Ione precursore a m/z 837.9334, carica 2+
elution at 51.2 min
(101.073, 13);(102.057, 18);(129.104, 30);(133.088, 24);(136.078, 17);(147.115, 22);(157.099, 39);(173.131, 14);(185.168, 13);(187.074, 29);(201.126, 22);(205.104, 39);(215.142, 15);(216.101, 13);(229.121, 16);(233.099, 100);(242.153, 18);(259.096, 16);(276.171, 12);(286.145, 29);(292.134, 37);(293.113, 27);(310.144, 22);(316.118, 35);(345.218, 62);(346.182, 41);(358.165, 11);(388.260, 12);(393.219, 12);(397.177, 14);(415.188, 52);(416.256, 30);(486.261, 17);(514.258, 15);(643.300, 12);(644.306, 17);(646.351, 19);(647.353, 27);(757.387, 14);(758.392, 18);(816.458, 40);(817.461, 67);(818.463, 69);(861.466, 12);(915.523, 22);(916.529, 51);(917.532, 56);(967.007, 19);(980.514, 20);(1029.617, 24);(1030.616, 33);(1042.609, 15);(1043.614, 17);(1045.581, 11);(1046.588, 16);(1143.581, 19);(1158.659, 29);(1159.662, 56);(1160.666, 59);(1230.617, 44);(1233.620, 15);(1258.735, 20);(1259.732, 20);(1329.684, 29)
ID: TMIVSYSDYQVQLK 0.99
Mods: none | Formula: C75H119N17O24S | Matched intensity: 22% | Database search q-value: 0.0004
Fragment assignments: 101.073: Imm-Q, 129.104: y1-H2O, 136.078: Imm-Y, 147.115: y1, 205.104: a2, 233.099: b2, 346.182: b3, 388.260: y3, 980.514: y8, 1143.581: y9, 1230.617: y10, 1329.684: y11

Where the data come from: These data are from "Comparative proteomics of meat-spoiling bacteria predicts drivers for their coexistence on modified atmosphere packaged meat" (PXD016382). Sample conditions: material: bacterial cells; medium: meat simulation medium; time: exponential growth phase. For digestion, trypsin was used. These are HCD spectra acquired on Q Exactive HF-X.